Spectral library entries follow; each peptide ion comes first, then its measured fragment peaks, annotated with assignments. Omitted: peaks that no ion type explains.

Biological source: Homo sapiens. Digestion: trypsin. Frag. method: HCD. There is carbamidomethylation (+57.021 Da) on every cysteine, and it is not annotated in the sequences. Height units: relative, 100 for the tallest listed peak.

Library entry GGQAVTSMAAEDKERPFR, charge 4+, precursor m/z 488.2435
115.051 100.0% b2,
120.081 60.6% immonium F,
175.119 15.0% y1,
215.115 8.5% a3,
243.109 81.2% b3,
286.151 13.2% a4,
297.119 12.3% b4-NH3,
299.169 8.3% internal QAV,
314.147 67.4% b4,
419.240 17.8% y3,
574.300 15.6% y9^2,
575.347 12.8% y4,
601.304 15.4% b7,
609.813 14.4% y10^2,
675.335 13.1% y11^2,
675.841 15.4% y11^2 iso1,
718.849 32.1% y12^2,
769.375 15.3% y13^2
Match confidence: 0.99